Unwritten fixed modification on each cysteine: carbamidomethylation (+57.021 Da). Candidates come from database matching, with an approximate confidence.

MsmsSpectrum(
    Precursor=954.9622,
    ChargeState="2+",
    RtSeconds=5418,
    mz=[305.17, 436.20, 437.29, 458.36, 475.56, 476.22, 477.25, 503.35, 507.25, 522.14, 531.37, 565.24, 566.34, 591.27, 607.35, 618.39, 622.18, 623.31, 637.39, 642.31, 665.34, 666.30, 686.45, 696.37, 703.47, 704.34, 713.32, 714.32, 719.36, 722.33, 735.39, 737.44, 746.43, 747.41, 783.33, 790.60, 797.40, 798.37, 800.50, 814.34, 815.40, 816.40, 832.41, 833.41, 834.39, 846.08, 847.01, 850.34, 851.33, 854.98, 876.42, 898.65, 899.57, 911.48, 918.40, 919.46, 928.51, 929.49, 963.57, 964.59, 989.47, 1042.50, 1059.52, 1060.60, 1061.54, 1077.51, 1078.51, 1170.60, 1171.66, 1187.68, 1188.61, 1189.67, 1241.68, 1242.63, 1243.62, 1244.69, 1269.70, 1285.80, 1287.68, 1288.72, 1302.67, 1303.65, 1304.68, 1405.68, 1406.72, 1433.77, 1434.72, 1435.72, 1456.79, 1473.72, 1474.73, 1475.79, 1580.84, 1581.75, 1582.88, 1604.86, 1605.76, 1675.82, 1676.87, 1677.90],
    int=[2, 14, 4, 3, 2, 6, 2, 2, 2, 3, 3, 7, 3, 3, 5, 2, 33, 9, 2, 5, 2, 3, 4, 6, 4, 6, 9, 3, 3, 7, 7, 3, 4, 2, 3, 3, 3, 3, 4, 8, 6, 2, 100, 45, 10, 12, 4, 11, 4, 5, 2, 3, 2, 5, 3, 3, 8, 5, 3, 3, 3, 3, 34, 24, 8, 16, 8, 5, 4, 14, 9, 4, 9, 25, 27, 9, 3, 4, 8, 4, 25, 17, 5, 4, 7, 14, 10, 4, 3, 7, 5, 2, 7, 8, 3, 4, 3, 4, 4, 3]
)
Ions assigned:
305.17: y(3)
436.20: y(4)
565.24: y(5)
622.18: y(6)
735.39: y(7)
832.41: y(8)
1059.52: y(10)
1187.68: y(11)
1302.67: y(12)
1433.77: y(13)
1580.84: y(14)
476.22: b(4)
607.35: b(5)
722.33: b(6)
850.34: b(7)
963.57: b(8)
1077.51: b(9)
1287.68: b(11)
1473.72: b(13)
1604.86: b(14)
1675.82: b(15)
814.34: y(8)-H2O
928.51: y(9)-H2O
1042.50: y(10)-NH3
1170.60: y(11)-NH3
846.08: y(15)-H2O²⁺
458.36: b(4)-H2O
704.34: b(6)-H2O
1269.70: b(11)-H2O
437.29: y(4) iso1
477.25: b(4) iso1
566.34: y(5) iso1
623.31: y(6) iso1
833.41: y(8) iso1
851.33: b(7) iso1
1060.60: y(10) iso1
1078.51: b(9) iso1
1171.66: y(11)-NH3 iso1
1188.61: y(11) iso1
1288.72: b(11) iso1
1303.65: y(12) iso1
1434.72: y(13) iso1
1474.73: b(13) iso1
1581.75: y(14) iso1
1605.76: b(14) iso1
1676.87: b(15) iso1
Rank 1: LSQFMDQINPLGEMASK
Probability: 0.99
Formula: C82H133N21O27S2
Monoisotopic mass: 1907.9121 Da
Precursor mass error: -1.2 ppm
Share of listed intensity explained: 68%
Cleavages seen: 13 of 16
Protein: DNA-directed RNA polymerase subunit beta (rpoB, Q5ZZS1)
Protein positions: 494-510
Species: Mesomycoplasma hyopneumoniae
Precursor neutral mass: 1907.910 Da
Residues the ladder does not order: L1-Q3, S16-K17

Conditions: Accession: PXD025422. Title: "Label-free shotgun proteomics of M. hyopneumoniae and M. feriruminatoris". Species listed for the study: Mesomycoplasma hyopneumoniae 232 and Mycoplasma feriruminatoris. Whole-proteome label-free shotgun comparison of a slow-growing mycoplasma (M. hyopneumoniae) and a fast-growing one (M. feriruminatoris) to study proteome features linked to growth rate. Cells of each species were grown in their own medium, lysed with urea or SDS buffer, with two biological replicates per condition and species. Conditions of this sample: strain: 232; material: cells; medium: Hayflick medium without glucose with 0.5% sodium pyruvate; time: 48 h growth. Enzyme used for proteolysis: trypsin. The instrument was LTQ Orbitrap Velos, and the fragmentation method was CID. Fragments were measured at unit resolution, so match them within 0.5 m/z.